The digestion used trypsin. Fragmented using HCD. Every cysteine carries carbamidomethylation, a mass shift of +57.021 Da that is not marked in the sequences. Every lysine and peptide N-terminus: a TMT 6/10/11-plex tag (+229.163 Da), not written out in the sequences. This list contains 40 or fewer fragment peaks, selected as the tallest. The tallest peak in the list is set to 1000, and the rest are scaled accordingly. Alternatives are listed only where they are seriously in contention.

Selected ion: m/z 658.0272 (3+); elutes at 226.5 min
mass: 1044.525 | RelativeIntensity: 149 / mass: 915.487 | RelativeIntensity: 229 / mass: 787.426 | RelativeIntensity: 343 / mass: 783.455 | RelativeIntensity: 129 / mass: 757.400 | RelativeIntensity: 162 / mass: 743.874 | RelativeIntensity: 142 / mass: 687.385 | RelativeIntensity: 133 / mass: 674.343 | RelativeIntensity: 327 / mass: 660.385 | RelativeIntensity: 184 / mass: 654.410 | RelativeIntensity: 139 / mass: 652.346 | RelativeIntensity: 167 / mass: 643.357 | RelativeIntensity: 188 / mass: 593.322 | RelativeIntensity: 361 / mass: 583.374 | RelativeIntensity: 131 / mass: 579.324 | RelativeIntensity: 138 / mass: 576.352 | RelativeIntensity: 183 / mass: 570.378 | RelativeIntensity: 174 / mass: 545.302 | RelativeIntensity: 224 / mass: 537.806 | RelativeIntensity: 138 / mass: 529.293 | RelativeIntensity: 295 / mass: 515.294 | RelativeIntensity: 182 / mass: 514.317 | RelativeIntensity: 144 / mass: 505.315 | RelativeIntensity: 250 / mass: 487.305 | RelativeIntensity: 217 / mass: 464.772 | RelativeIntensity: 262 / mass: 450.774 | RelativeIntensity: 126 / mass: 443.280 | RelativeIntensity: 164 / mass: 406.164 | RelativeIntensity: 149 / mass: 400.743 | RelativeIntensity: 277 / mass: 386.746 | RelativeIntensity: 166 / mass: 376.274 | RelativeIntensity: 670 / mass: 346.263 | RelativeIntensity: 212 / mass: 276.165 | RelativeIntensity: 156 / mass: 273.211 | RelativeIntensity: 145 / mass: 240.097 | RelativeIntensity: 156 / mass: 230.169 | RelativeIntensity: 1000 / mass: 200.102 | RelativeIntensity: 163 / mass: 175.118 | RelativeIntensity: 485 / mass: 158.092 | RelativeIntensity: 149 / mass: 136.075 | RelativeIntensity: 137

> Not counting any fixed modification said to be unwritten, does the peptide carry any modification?
Nope.

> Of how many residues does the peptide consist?
The peptide is 14 residues long.

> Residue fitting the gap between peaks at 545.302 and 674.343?
The distance between the peaks is 129.041, which fits the residue mass of glutamate (E), 129.043.

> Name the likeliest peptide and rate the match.
RLTAEQEQLEEQLR
Match confidence: 99%
Not ruled out: none

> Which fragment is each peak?
158.092 (y1-NH3), 175.118 (y1), 230.169 (cleaved tag), 400.743 (b5²⁺), 464.772 (b6²⁺), 529.293 (b7²⁺), 545.302 (y4), 583.374 (b3-NH3), 593.322 (b8²⁺), 652.346 (precursor-NH3³⁺), 654.410 (b4-NH3), 674.343 (y5), 783.455 (b5-NH3), 787.426 (y6), 915.487 (y7), 1044.525 (y8)

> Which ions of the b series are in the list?
b5, b6, b7 and b8.

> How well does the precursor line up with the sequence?
Calc. m/z 658.0269, error +0.5 ppm.

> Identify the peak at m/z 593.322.
m/z 593.322 represents b8²⁺, namely the first 8 residues (RLTAEQEQ), charge 2+.